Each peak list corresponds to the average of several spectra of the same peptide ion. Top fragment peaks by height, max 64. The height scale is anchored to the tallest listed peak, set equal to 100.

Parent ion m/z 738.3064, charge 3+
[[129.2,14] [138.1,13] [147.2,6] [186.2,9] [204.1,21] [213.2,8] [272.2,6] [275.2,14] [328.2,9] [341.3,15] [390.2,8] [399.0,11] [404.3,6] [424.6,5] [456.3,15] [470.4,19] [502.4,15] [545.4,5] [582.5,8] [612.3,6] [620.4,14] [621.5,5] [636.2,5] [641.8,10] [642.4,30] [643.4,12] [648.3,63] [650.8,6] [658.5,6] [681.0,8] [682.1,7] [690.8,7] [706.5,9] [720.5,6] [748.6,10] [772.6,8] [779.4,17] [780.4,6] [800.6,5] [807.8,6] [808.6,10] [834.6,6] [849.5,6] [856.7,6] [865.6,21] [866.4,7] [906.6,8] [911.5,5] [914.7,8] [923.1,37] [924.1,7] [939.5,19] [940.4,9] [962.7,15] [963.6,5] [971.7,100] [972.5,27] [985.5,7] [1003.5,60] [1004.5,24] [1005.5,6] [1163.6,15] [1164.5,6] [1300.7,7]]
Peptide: GDVPDDANEHC(cam)PGTQSEEAGK
Confidence: very high, 99%
Modifications: carbamidomethylation on C11
Formula: C87H133N27O39S
Calculated mass: 2211.8975 Da
Explained intensity: 64%
Explained peaks: 147.2 y1, 204.1 y2, 275.2 y3, 138.1 y3++, 404.3 y4, 620.4 y6, 748.6 y7, 849.5 y8, 906.6 y9, 1003.5 y10, 502.4 y10++, 1163.6 y11, 582.5 y11++, 1300.7 y12, 650.8 y12++, 772.6 y14++, 807.8 y15++, 865.6 y16++, 923.1 y17++, 971.7 y18++, 648.3 y18+++, 272.2 b3, 129.2 y1-H2O, 186.2 y2-H2O, 985.5 y10-H2O, 706.5 y13-H2O++, 341.3 a4, 456.3 a5, 621.5 y6 isotope, 1004.5 y10 isotope, 1164.5 y11 isotope

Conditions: The sample was obtained from Zea mays. Frag. method: HCD. Fragment m/z values are accurate only to about 0.5.